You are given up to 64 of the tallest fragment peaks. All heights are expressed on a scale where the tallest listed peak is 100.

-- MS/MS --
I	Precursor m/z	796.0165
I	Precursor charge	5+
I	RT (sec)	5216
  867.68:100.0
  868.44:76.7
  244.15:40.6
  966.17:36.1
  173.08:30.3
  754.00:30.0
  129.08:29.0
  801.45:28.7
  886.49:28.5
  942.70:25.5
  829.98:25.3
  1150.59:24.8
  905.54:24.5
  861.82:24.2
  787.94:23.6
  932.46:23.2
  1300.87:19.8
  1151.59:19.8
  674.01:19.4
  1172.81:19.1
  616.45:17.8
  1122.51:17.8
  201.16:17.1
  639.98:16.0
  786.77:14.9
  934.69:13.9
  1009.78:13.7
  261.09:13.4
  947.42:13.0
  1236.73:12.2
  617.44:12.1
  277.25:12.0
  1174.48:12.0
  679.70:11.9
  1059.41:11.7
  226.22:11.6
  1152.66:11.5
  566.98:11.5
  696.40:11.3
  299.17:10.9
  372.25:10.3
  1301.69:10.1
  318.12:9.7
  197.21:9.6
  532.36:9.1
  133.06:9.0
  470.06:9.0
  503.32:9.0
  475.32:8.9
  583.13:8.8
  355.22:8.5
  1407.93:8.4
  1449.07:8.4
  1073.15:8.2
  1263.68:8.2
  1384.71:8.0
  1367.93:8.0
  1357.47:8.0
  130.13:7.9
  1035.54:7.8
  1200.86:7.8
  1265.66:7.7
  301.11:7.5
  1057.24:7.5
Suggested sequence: KEVIQDVTLHDLDVANARPQGGQDILSMMGQLMKPK, probability 0.99
Modified residues: none; Chemical formula: C170H287N49O54S3; Theoretical neutral mass: 3975.0380 Da; Bond coverage: 12 of 35; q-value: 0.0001; Order not fixed by the main ion series: K1-D11, L12-D13, V14-Q20, G21-D24, L26-S27, G30-Q31, P35-K36
Ion assignments: 129.08 [y1-18], 226.22 [y2-18], 244.15 [y2], 355.22 [y3-17], 372.25 [y3], 503.32 [y4], 532.36 [y9^2], 616.45 [y5], 639.98 [b11^2], 696.40 [b12^2 or b6-17], 754.00 [b13^2], 801.45 [y7], 867.68 [b24^3 or y16^2], 932.46 [y8], 966.17 [b27-18^3 or b27-17^3], 1059.41 [b29^3], 1122.51 [b20^2], 1263.68 [y11], 1300.87 [b24^2], 1357.47 [b25^2]

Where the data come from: Sampled organism(s): Xenopus laevis. Sample details: material: egg extract; extract: biotinylated H3.3 N-terminal tail peptide pull-down, streptavidin beads. Protease: trypsin. Instrument: Orbitrap Fusion, HCD. Fragment m/z values are accurate only to about 0.5.